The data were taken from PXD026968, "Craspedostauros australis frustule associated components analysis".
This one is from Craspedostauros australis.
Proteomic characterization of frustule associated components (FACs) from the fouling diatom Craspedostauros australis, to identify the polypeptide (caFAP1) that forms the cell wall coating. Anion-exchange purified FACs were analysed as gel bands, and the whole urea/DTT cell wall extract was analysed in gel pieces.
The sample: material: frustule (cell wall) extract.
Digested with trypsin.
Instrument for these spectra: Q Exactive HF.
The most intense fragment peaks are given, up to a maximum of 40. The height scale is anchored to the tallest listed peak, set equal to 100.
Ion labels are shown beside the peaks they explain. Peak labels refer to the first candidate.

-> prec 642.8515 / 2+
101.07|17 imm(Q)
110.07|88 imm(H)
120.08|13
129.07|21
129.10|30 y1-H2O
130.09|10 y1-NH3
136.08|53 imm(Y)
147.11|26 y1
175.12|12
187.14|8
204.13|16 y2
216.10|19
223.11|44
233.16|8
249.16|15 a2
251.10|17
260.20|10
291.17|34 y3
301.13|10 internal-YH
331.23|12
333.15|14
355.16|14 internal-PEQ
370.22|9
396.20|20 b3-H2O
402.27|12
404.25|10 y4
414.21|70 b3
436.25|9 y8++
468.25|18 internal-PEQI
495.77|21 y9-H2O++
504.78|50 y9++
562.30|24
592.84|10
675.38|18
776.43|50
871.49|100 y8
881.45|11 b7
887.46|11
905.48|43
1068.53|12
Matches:
1) LYHPEQIISGK, probability 99%
Modifications: none
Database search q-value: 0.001
From protein: Tubulin alpha chain (CAUS1442_LOCUS9479, A0A6T6GA52)
Position in protein: 6-16
Taxon: Craspedostauros australis
Stretches of unproven order: L1-Y2, P4-I7